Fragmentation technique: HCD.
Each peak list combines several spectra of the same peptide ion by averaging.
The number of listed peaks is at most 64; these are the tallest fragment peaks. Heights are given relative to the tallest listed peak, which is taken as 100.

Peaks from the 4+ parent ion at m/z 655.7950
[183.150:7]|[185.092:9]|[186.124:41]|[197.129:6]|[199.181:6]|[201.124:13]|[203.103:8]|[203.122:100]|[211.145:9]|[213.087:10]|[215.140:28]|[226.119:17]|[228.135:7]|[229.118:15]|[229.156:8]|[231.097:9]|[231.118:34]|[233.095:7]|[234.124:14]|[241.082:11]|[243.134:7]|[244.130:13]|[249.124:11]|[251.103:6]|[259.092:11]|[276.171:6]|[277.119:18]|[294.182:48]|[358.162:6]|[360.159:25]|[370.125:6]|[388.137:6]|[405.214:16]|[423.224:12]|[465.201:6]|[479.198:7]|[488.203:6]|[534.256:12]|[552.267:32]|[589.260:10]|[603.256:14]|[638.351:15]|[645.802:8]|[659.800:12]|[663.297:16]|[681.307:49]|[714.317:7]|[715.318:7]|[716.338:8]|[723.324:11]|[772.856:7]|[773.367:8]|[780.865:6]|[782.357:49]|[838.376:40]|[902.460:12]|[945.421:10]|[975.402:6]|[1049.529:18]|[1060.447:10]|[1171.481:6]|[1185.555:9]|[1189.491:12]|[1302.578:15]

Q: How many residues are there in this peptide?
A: The peptide has 21 residues.

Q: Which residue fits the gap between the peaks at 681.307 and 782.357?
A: The gap is 101.050, which matches threonine (T), residue mass 101.048.

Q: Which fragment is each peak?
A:
* 186.12 = GK internal
* 201.12 = VE-CO internal
* 203.10 = TE-CO internal
* 203.12 = a2
* 213.09 = TE-H2O internal
* 215.14 = LE-CO internal
* 229.12 = VE internal
* 231.10 = TE internal
* 231.12 = b2
* 241.08 = EE-H2O internal
* 243.13 = LE internal
* 249.12 = EF-CO internal
* 259.09 = EE internal
* 276.17 = y2-H2O
* 277.12 = EF internal
* 294.18 = y2
* 358.16 = LED internal
* 360.16 = b3
* 370.13 = EEE-H2O internal
* 388.14 = EEE internal
* 405.21 = y3-H2O
* 423.22 = y3
* 534.26 = y4-H2O
* 552.27 = y4
* 603.26 = b10++
* 659.80 = b11++
* 663.30 = y5-H2O
* 681.31 = y5
* 716.34 = b12++
* 780.87 = b13++
* 782.36 = y6
* 838.38 = b14++
* 945.42 = y7
* 1060.45 = y8
* 1171.48 = y9-H2O
* 1189.49 = y9
* 1302.58 = y10

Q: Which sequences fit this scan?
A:
  MVEMGKYDNHLLEDYTEEEFK 99%

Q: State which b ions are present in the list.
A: b2, b3, b10, b11, b12, b13 and b14.

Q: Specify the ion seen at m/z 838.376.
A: It is b14++ at m/z 838.376: the first 14 residues (MVEMGKYDNHLLED), charge 2+.

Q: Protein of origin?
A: Ribonucleoside-diphosphate reductase 1 subunit alpha (nrdA, P00452), residues 109 to 129.